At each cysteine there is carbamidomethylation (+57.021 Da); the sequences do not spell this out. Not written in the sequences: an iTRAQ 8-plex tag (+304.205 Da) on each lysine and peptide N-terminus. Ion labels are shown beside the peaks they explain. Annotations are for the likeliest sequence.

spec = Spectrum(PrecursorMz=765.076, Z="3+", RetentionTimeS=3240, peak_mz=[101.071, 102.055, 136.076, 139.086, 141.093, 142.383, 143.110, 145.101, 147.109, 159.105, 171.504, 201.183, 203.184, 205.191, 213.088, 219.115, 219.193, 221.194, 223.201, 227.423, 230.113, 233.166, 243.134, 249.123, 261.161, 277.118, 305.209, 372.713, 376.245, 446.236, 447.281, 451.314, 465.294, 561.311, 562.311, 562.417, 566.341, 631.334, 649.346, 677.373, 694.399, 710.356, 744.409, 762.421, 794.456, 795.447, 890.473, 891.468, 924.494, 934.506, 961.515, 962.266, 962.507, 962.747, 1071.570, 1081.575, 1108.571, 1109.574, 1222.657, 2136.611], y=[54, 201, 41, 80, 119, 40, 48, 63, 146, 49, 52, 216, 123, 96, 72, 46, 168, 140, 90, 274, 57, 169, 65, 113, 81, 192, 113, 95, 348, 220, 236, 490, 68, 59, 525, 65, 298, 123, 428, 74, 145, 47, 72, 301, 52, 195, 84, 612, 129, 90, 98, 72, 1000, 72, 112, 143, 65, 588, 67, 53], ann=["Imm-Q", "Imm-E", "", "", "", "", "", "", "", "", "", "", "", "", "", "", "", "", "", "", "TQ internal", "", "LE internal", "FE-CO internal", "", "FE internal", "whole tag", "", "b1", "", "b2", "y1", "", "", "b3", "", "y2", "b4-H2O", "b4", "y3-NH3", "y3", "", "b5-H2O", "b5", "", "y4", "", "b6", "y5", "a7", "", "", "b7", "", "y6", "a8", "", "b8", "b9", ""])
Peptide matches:
- AAN(deam)SLEAFIFETQDK (confidence 99%)
Matched intensity: 68% | Cleavages seen: 14 of 14 | Precursor neutral mass: 2292.206 Da | Order not fixed by the main ion series: none

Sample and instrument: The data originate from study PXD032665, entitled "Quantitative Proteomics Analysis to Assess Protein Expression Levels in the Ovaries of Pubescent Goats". This sample is of Capra hircus origin. Ovarian proteins extracted, trypsin digested, iTRAQ labelled and pooled; Easy-nLC 1200 C18 nano-LC (60 min gradient) coupled to Orbitrap Exploris 480, nano-ESI positive, data-dependent acquisition with HCD. Conditions of this sample: strain: Anhui white goat; material: ovary; itraq mix: prepubertal and pubertal ovaries. Protease: trypsin.